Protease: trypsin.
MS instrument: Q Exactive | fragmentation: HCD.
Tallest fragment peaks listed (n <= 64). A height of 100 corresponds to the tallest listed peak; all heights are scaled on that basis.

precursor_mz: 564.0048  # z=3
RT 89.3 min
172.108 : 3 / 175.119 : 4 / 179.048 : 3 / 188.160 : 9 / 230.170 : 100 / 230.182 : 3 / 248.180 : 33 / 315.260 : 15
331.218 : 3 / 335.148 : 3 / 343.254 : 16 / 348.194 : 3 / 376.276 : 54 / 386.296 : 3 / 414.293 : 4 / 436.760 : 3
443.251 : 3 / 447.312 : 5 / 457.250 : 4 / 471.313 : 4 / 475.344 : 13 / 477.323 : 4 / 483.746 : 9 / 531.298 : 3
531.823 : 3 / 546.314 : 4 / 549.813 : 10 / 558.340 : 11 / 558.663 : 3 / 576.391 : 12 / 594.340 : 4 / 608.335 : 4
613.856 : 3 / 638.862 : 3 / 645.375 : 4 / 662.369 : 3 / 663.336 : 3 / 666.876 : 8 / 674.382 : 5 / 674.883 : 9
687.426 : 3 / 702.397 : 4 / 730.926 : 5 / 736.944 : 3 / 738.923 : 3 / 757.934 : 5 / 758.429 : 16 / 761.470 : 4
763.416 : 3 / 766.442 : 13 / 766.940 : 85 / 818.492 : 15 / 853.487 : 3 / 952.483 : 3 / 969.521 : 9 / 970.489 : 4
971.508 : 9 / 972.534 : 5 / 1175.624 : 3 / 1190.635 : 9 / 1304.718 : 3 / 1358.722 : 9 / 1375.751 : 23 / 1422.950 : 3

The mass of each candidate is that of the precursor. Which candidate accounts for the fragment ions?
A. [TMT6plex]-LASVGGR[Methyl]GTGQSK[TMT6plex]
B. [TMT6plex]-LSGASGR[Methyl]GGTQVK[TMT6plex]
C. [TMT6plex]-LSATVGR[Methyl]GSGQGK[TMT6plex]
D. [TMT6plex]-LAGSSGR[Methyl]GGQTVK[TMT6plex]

Final answer: D, [TMT6plex]-LAGSSGR[Methyl]GGQTVK[TMT6plex]. Totals of matched b and y ions: 5 for A, 11 for B, 3 for C and 15 for D.

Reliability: 90%
Assignments: 230.170 -> whole tag | 315.260 -> a1 | 343.254 -> b1 | 376.276 -> y1 | 386.296 -> a2 | 414.293 -> b2 | 436.760 -> b7^2 | 471.313 -> b3 | 475.344 -> y2 | 558.340 -> b4 | 576.391 -> y3 | 608.335 -> b11^2 | 638.862 -> y11^2 | 645.375 -> b5 | 674.382 -> y12^2 | 687.426 -> y4-NH3 | 702.397 -> b6 | 761.470 -> y5 | 818.492 -> y6 | 969.521 -> b9-NH3